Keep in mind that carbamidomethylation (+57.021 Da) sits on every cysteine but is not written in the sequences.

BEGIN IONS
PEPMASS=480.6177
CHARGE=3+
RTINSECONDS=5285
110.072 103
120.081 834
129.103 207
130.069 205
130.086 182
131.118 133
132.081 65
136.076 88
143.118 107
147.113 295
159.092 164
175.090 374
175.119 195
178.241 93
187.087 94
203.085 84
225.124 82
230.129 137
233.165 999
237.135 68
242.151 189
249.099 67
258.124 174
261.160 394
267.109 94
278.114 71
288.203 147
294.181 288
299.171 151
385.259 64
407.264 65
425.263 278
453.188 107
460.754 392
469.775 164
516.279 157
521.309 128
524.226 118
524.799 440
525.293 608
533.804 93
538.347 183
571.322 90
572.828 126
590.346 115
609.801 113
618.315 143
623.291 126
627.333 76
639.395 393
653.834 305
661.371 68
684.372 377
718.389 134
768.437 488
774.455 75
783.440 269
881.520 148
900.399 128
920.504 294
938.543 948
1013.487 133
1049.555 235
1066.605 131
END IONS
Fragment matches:
175.119 → y1 +R
288.203 → y2 +L
425.263 → y3 +H
538.347 → y4 +L
639.395 → y5 +T
768.437 → y6 +E
881.520 → y7 +L
938.543 → y8 +G
469.775 → y8^2
1066.605 → y9 +Q
533.804 → y9^2
590.346 → y10^2 +L
261.160 → b2 +LF
524.799 → y9-18^2
525.293 → y9-17^2
783.440 → b7-18
233.165 → a2
242.151 → int(LQ)
299.171 → int(LQG)
110.072 → immonium H
120.081 → immonium F
Interpretation: LFLQGLETLHLR, 99%
Mods: none
Chemical formula: C67H110N18O17
Theoretical neutral mass: 1438.8296 Da
Precursor mass error: +1.1 ppm
Explained intensity: 53%
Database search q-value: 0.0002
Measured neutral mass: 1438.831 Da
Residues the ladder does not order: L1-F2

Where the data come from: In terms of species, the sample is from Moorella thermoacetica ATCC 39073. Enzyme used for proteolysis: trypsin. For these measurements the instrument was Orbitrap Fusion Lumos and fragmentation was done by HCD.